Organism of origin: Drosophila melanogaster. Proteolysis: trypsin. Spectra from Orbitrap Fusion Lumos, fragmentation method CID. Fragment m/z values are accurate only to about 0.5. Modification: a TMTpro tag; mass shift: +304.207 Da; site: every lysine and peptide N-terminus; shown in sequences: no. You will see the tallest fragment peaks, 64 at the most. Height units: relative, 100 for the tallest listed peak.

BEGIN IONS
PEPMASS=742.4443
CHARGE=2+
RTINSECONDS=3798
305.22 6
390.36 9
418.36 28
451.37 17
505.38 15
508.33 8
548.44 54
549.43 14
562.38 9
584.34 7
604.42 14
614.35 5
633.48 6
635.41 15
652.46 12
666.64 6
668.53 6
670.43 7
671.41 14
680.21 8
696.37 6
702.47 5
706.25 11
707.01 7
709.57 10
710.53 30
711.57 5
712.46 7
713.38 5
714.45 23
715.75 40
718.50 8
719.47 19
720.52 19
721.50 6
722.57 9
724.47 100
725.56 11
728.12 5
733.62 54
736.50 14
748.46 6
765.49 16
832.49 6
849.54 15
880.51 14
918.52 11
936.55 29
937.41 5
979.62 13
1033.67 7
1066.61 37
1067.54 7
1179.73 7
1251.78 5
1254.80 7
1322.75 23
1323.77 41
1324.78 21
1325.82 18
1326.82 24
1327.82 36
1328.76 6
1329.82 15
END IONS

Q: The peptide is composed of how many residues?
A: Residues: 8.

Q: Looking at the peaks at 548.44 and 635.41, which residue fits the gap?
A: Peak-to-peak difference 86.97; matches serine (S), residue mass 87.03.

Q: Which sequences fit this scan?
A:
* ISGWTSPK (confidence 99%)

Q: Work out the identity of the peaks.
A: 451.37: y1, 548.44: y2, 635.41: y3, 736.50: y4, 979.62: y6, 1066.61: y7, 418.36: b1, 505.38: b2, 562.38: b3, 748.46: b4, 849.54: b5, 936.55: b6, 1033.67: b7, 718.50: y4-H2O, 719.47: y4-NH3, 832.49: b5-NH3, 918.52: b6-H2O, 390.36: a1, 720.52: a4, 733.62: parent-H2O 2+, 549.43: y2 isotope, 937.41: b6 isotope, 1067.54: y7 isotope

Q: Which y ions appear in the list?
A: y1, y2, y3, y4, y6 and y7.

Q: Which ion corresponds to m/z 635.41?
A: The peak at m/z 635.41 is y3: the last 3 residues (SPK), charge 1+.

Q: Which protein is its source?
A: Aconitate hydratase, mitochondrial (mAcon1, Q9VIE8), residues 245 to 252 (not unique: other genes encoding it, 1).